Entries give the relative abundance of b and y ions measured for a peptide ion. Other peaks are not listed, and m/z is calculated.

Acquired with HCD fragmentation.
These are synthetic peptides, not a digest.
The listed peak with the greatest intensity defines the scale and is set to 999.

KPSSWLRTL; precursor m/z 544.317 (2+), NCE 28
226.155	170	b2
233.150	20	y2
313.187	10	b3
389.251	30	y3
400.219	20	b4
428.245	50	b7^2+
478.769	40	b8^2+
480.269	420	y8^2+
502.335	50	y4
586.298	10	b5
688.414	70	y5
699.382	20	b6
775.446	130	y6
862.478	450	y7
959.531	999	y8

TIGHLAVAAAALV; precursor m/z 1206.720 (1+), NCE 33
409.219	749	b4
522.303	769	b5
593.341	999	b6
692.409	819	b7
763.446	559	b8
834.483	539	b9
905.520	529	b10
976.557	370	b11
1089.641	120	b12

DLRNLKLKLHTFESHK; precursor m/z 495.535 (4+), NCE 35
147.113	899	y1
229.118	70	b2
250.135	30	b4^2+
284.172	270	y2
324.161	90	y5^2+
370.724	60	b6^2+
371.204	270	y3
374.685	290	y6^2+
385.219	140	b3
411.259	619	b10^3+
413.900	60	y10^3+
427.266	220	b7^2+
443.214	110	y7^2+
444.942	320	b11^3+
493.965	110	b12^3+
499.262	659	b4
499.756	120	y8^2+
500.246	569	y4
536.979	130	b13^3+
547.856	70	b9^2+
563.804	200	y9^2+
565.990	70	b14^3+
584.341	440	y14^3+
611.676	330	b15^3+
612.346	999	b5
616.385	500	b10^2+
620.346	340	y10^2+
647.315	400	y5
666.909	80	b11^2+
684.393	70	y11^2+
740.441	250	b6
748.362	280	y6
804.965	100	b13^2+
848.481	150	b14^2+
853.525	70	b7
885.421	60	y7
998.505	60	y8

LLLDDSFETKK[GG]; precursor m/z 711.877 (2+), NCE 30
227.175	999	b2
261.156	190	y1
340.259	70	b3
389.251	240	y2
455.286	50	b4
484.738	20	y7^2+
490.298	350	y3
542.251	20	y8^2+
598.793	180	y9^2+
619.341	230	y4
655.335	90	y10^2+
657.345	20	b6
766.409	240	y5
853.441	290	y6
968.468	350	y7
1083.495	679	y8
1196.579	689	y9
1309.663	50	y10

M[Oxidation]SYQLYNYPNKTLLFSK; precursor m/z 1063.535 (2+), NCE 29
147.113	70	y1
234.145	340	y2
235.075	260	b2
381.213	460	y3
398.138	350	b3
494.297	250	y4
526.197	390	b4
607.381	100	y5
639.281	250	b5
708.429	110	y6
744.398	50	y12^2+
760.348	60	b12^2+
800.940	70	y13^2+
802.344	120	b6
864.970	200	y14^2+
916.387	100	b7
946.501	180	y15^2+
950.567	50	y8
990.017	80	y16^2+
1047.620	999	y9
1079.450	220	b8
1210.683	420	y10
1324.726	490	y11
1487.789	659	y12
1600.873	280	y13
1632.773	70	b13
1728.932	100	y14
1745.857	70	b14
1892.925	50	b15

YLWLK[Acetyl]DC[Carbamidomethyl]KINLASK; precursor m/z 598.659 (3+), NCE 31
147.113	50	y1
234.145	170	y2
277.155	160	b2
305.182	100	y3
418.266	40	y4
463.234	40	b3
467.263	100	y8^2+
524.776	30	y9^2+
532.309	100	y5
609.829	440	y10^2+
645.393	80	y6
666.371	519	y11^2+
759.411	999	y12^2+
773.488	30	y7
815.953	170	y13^2+
933.519	90	y8
1048.546	160	y9
1218.651	160	y10
1331.735	30	y11

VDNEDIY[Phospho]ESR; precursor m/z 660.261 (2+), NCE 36
175.119	190	y1
215.103	320	b2
262.151	460	y2
329.146	140	b3
374.157	70	y5^2+
391.194	200	y3
458.188	50	b4
573.215	40	b5
634.223	909	y4
747.307	919	y5
862.334	999	y6
991.377	180	y7
1105.420	310	y8
1220.447	230	y9

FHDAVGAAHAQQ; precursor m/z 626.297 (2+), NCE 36
147.076	100	y1
275.135	50	y2
285.135	999	b2
346.172	30	y3
400.162	340	b3
453.714	130	b9^2+
471.199	160	b4
483.231	210	y4
484.233	30	y10^2+
489.233	50	b10^2+
552.763	90	y11^2+
553.262	90	b11^2+
554.268	80	y5
570.267	60	b5
625.305	20	y6
627.289	20	b6
682.327	140	y7
698.326	70	b7
769.363	170	b8
781.395	70	y8
852.432	80	y9
906.422	30	b9
967.459	180	y10
977.459	20	b10

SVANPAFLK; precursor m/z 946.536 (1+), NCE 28
147.113	30	y1
187.108	70	b2
258.145	30	b3
260.197	30	y2
372.188	120	b4
407.265	210	y3
469.241	40	b5
540.278	170	b6
575.355	999	y5
687.346	280	b7
689.398	180	y6
760.435	180	y7
800.430	150	b8